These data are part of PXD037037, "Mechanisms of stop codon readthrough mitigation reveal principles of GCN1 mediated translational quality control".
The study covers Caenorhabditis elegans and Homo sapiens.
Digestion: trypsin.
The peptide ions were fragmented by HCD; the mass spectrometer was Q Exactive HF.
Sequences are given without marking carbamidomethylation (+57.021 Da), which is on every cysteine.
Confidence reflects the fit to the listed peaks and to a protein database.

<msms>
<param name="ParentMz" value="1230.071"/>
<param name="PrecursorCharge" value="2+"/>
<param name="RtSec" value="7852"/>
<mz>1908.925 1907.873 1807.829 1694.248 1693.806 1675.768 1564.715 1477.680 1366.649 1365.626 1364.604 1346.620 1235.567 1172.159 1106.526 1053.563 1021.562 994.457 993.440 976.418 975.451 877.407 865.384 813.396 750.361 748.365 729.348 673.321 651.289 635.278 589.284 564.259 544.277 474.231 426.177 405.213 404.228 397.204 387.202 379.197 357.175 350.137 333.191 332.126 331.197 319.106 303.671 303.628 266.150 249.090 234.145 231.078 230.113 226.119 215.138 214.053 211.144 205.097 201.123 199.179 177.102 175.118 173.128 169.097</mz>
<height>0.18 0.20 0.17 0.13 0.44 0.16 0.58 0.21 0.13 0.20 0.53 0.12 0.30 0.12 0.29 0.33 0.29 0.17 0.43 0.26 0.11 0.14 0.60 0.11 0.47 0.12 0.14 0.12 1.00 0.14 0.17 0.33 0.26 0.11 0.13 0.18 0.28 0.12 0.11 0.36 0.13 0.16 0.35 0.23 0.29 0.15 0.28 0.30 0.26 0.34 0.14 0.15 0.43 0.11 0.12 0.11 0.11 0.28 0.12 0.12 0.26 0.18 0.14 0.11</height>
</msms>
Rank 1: GFVTM[+15.9949]TLESLEEIQDVSCAWK
Posterior probability: 0.99
Chemical formula: C107H167N25O37S2 | Monoisotopic mass: 2458.1396 Da | Intensity explained: 59% | Bonds covered: 15 of 20 | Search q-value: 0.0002 | Source protein: ATP-dependent RNA helicase DDX50 (DDX50, Q9BQ39) | Species: Homo sapiens | Neutral mass: 2458.127 Da | Order not fixed by the main ion series: G1-F2, V3-T4, T6-E8, W20-K21
Peak assignments:
173.128: int. VT-CO
177.102: a2
201.123: int. VT
205.097: b2
215.138: int. TL
231.078: int. TM[+15.9949]-H2O
249.090: int. TM[+15.9949]
319.106: int. SCA
332.126: int. TM[+15.9949]T-H2O
333.191: y2
350.137: int. TM[+15.9949]T
357.175: int. IQD
387.202: b4-H2O
404.228: y3
405.213: b4
564.259: y4
635.278: b6-H2O
651.289: y5
748.365: b7-H2O
750.361: y6
865.384: y7
877.407: b8-H2O
976.418: y8-NH3
993.440: y8
1106.526: y9
1235.567: y10
1346.620: y11-H2O
1364.604: y11
1477.680: y12
1564.715: y13
1675.768: y14-H2O
1907.873: y16